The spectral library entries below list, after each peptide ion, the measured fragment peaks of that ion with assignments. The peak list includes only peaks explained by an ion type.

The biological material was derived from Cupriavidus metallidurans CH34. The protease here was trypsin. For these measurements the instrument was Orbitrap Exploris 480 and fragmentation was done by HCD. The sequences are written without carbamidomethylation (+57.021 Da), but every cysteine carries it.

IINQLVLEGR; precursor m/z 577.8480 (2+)
158.093,1533 <y1-NH3>
175.119,8462 <y1>
199.180,8731 <a2>
227.176,3073 <b2>
232.141,2801 <y2>
356.193,1910 <internal INQ>
361.184,1765 <y3>
474.266,3327 <y4>
573.338,5991 <y5>
686.415,5075 <y6>
814.479,1511 <y7>
928.519,10000 <y8>
Certainty: very high

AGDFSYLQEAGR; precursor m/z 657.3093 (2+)
158.093,1215 <y1-NH3>
175.119,5594 <y1>
232.141,848 <y2>
244.093,5160 <b3>
258.109,1106 <internal EAG>
286.152,765 <y3-NH3>
303.177,2056 <y3>
329.147,1312 <internal QEA>
432.219,1893 <y4>
543.260,1134 <y5-NH3>
560.280,3728 <y5>
673.360,6161 <y6>
836.425,7228 <y7>
923.463,10000 <y8>
1070.537,982 <y9>
Certainty: very high